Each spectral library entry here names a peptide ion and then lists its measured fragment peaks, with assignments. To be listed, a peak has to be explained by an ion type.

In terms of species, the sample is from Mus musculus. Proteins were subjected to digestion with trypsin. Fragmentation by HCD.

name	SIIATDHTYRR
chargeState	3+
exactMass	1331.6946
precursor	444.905
# m/z	height	Annotation
110.07	58	immonium H
112.09	29	immonium R-NH3
136.08	44	immonium Y
157.11	15	y1-H2O+
157.13	44	internal IA-CO
173.13	1000	a2+
175.12	170	y1+
183.11	24	b2-H2O+
185.13	40	internal IA
201.12	242	b2+
357.69	63	y5-H2O++
358.19	38	y5-NH3++
366.70	473	y5++
424.21	26	y6++
465.73	24	y7-H2O++
466.22	33	y7-NH3++
474.74	113	y7++
492.74	22	b9-H2O++
494.28	13	y3+
501.25	66	y8-H2O++
501.74	62	b9++
510.25	355	y8++
557.79	93	y9-H2O++
558.29	100	y9-NH3++
566.80	610	y9++
578.30	32	y4-NH3+
595.33	17	y4+
Estimated probability: 0.99

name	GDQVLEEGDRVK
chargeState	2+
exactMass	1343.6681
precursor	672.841
# m/z	height	Annotation
101.07	626	immonium Q
129.10	140	y1-H2O+
145.06	67	a2+
147.11	113	y1+
173.06	239	b2+
200.14	83	internal QV-CO
228.13	62	internal QV
244.09	67	internal DQ
273.12	68	a3+
283.10	92	b3-H2O+
284.09	67	b3-NH3+
301.11	1000	b3+
372.19	197	a4+
400.18	344	b4+
402.28	219	y3+
513.27	70	b5+
574.33	316	y5+
577.81	87	y10-H2O++
578.31	155	y10-NH3++
586.82	61	y10++
685.36	59	y6-H2O+
703.37	354	y6+
814.41	134	y7-H2O+
832.42	674	y7+
927.49	86	y8-H2O+
945.50	905	y8+
1044.57	213	y9+
Estimated probability: 0.99

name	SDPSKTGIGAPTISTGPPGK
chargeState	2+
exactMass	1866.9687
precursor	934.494
# m/z	height	Annotation
127.09	79	internal GP-CO
129.10	630	y1-H2O+
155.08	96	internal GP
157.10	81	internal PS-CO
167.08	56	internal PS-H2O
185.09	288	internal PS
216.13	208	internal SK
226.12	67	internal GAP
270.14	108	internal APT
295.18	121	internal PSK-H2O
300.12	115	b3+
301.19	256	y3+
313.19	1000	internal PSK
369.14	65	b4-H2O+
380.23	138	y4-H2O+
387.15	124	b4+
398.24	896	y4+
400.25	59	internal KTGI
414.23	225	internal PSKT
455.26	532	y5+
471.26	99	internal PSKTG
515.25	103	b5+
556.31	233	y6+
584.34	374	internal PSKTGI
598.28	63	b6-H2O+
616.29	250	b6+
643.34	508	y7+
655.30	63	b7-H2O+
673.32	109	b7+
741.42	174	y16++
756.43	85	y8+
758.41	77	a8+
786.40	183	b8+
824.46	143	y18-H2O++
833.46	819	y18++
896.45	62	b10-H2O+
914.46	110	b10+
925.49	89	precursor-H2O++
954.53	920	y10+
1025.56	185	y11+
1082.58	904	y12+
1195.67	146	y13+
1252.69	432	y14+
1353.74	413	y15+
Estimated probability: 0.99

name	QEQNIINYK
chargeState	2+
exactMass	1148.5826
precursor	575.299
# m/z	height	Annotation
101.07	637	a1+
102.06	188	immonium E
129.10	1000	y1-H2O+
130.09	342	y1-NH3+
136.08	733	immonium Y
147.11	649	y1+
230.11	270	a2+
240.10	622	b2-H2O+
241.08	437	b2-NH3+
258.11	447	b2+
310.18	611	y2+
369.14	280	b3-NH3+
407.19	318	y3-NH3+
424.22	778	y3+
482.20	180	b4-H2O+
483.18	253	b4-NH3+
537.30	793	y4+
566.29	698	precursor-H2O++
595.28	275	b5-H2O+
596.27	229	b5-NH3+
650.38	212	y5+
764.43	258	y6+
822.41	253	b7-H2O+
Estimated probability: 0.99

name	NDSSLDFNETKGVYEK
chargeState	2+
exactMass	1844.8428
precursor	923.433
# m/z	height	Annotation
120.08	170	immonium F
129.10	609	y1-H2O+
130.09	205	y1-NH3+
136.08	207	immonium Y
147.11	310	y1+
186.12	127	internal KG
202.08	172	a2+
213.05	109	b2-NH3+
230.08	1000	b2+
258.14	304	y2-H2O+
276.16	194	y2+
299.10	227	b3-H2O+
317.11	184	b3+
386.13	422	b4-H2O+
403.18	102	internal DSSL
404.14	114	b4+
439.22	594	y3+
595.31	452	y5+
607.81	123	y10++
665.32	101	y11++
723.41	167	y6+
808.89	180	y14++
824.46	317	y7+
953.49	161	y8+
1067.54	270	y9+
1214.60	362	y10+
1329.63	427	y11+
1442.72	127	y12+
1529.76	105	y13+
Estimated probability: 0.99